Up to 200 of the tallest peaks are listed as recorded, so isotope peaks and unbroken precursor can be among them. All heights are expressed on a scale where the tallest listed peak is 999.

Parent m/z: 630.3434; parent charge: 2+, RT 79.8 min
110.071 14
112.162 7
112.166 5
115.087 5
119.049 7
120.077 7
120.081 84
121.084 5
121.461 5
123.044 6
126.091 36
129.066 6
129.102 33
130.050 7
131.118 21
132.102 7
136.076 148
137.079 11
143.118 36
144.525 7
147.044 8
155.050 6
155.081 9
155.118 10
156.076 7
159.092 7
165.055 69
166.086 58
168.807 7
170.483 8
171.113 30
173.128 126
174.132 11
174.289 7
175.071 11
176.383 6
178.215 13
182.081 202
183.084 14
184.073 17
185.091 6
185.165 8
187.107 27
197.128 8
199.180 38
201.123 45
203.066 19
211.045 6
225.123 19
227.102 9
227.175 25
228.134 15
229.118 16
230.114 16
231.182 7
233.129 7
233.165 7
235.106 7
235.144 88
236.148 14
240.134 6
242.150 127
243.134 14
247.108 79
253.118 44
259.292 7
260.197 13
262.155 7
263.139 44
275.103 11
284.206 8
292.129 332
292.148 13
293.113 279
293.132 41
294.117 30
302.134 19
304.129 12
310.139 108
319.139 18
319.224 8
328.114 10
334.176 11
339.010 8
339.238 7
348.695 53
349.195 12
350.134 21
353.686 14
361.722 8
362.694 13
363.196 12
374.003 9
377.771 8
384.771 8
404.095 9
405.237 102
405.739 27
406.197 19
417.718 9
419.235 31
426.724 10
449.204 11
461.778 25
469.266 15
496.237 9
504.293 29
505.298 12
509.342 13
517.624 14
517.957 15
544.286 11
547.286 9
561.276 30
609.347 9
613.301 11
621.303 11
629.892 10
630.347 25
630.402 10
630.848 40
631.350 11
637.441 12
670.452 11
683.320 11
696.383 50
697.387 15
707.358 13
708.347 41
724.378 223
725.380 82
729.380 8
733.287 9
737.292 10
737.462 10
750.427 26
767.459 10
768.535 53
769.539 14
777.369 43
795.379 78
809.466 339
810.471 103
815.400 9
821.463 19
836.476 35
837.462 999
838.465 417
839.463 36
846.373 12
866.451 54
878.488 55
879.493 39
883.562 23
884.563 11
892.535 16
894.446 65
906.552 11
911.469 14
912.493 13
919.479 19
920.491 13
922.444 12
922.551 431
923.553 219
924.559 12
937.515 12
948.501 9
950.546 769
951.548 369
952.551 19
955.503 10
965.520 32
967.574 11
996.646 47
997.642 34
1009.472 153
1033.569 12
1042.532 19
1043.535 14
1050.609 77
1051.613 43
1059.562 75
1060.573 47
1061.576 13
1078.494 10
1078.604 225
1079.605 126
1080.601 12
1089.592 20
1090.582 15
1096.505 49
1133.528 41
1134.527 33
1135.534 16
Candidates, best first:
1. SIFRGYIIQY (confidence 99%)
PTMs: none; Elemental formula: C61H90N14O15; Bond coverage: 7 of 9; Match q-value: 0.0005; Protein: Stabilin-2 (STAB2, Q8WWQ8); Position in protein: 1151-1160; Taxon: Homo sapiens; Observed mass: 1258.672 Da; Order taken from the database: S1-I2, G5-Y6
Peak assignments: 120.08 imm(F), 121.08 imm(F) isotope, 136.08 imm(Y), 137.08 imm(Y) isotope, 173.13 a2, 174.13 a2 isotope, 182.08 y1, 183.08 y1 isotope, 199.18 internal II-CO, 201.12 b2, 227.18 internal II, 242.15 internal IQ, 292.13 y2-H2O, 293.11 y2-NH3, 293.13 y2-H2O isotope, 294.12 y2-NH3 isotope, 310.14 y2, 334.18 internal GYI, 353.69 b6-H2O 2+, 362.69 b6 2+, 363.20 b6 2+ isotope, 406.20 y3-NH3, 419.24 b7 2+, 504.29 b4, 505.30 b4 isotope, 544.29 b5-NH3, 630.35 prec 2+, 696.38 a6, 697.39 a6 isotope, 707.36 b6-NH3, 724.38 b6, 725.38 b6 isotope, 809.47 a7, 810.47 a7 isotope, 837.46 b7, 838.47 b7 isotope, 839.46 b7 2nd isotope, 912.49 y7, 922.55 a8, 923.55 a8 isotope, 924.56 a8 2nd isotope, 950.55 b8, 951.55 b8 isotope, 952.55 b8 2nd isotope, 1042.53 y8-NH3, 1043.54 y8-NH3 isotope, 1050.61 a9, 1051.61 a9 isotope, 1059.56 y8, 1060.57 y8 isotope, 1061.58 y8 2nd isotope, 1078.60 b9, 1079.61 b9 isotope, 1080.60 b9 2nd isotope
Looks chimeric with: RQFEFSVDSF/2 at m/z 631.30, with 166.09 y1, 253.12 y2, 561.28 b4, 708.35 b5, 795.38 b6, 894.45 b7, 1009.47 b8, 1096.51 b9

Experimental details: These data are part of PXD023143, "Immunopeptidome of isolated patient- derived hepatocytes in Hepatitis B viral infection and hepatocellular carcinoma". Species: Homo sapiens. A protease was not used on the sample before the peptides were measured. Precursors were fragmented using HCD; instrument: Orbitrap Fusion Lumos.